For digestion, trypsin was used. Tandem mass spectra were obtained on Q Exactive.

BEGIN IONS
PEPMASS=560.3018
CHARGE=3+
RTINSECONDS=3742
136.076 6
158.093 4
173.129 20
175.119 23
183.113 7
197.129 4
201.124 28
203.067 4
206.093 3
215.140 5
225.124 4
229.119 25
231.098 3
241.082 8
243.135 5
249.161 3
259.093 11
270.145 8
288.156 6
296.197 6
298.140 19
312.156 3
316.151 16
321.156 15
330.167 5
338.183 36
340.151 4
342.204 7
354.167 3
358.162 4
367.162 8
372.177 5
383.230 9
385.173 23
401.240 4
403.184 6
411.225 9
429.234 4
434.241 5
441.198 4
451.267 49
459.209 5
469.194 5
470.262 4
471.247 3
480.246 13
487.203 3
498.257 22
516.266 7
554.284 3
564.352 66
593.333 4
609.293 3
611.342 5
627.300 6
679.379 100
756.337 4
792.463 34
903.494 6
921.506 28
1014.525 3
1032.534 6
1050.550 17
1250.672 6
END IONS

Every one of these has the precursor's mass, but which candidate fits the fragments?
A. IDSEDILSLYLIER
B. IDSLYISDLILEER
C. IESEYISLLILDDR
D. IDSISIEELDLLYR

Answer: D
Matched b and y ions per candidate: 3 for A, 5 for B, 4 for C and 13 for D.

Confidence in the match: 99%
Peak annotations: 175.119 y1; 338.183 y2; 451.267 y3; 564.352 y4; 679.379 y5; 792.463 y6; 921.506 y7; 1050.550 y8; 1250.672 y10; 229.119 b2; 316.151 b3; 429.234 b4; 516.266 b5; 158.093 y1-NH3; 321.156 y2-NH3; 434.241 y3-NH3; 903.494 y7-H2O; 1032.534 y8-H2O; 298.140 b3-H2O; 411.225 b4-H2O; 498.257 b5-H2O; 611.342 b6-H2O; 201.124 a2; 288.156 a3; 401.240 a4; 203.067 int DS; 215.140 int IE-CO; 225.124 int IE-H2O; 231.098 int EE-CO; 241.082 int EE-H2O; 243.135 int IE; 259.093 int EE; 312.156 int SIE-H2O; 330.167 int SIE; 340.151 int ELD-H2O; 342.204 int LDL; 354.167 int IEE-H2O; 358.162 int ELD; 372.177 int IEE; 403.184 int DSIS; 459.209 int SIEE; 471.247 int ELDL; 487.203 int EELD; 136.076 Y immonium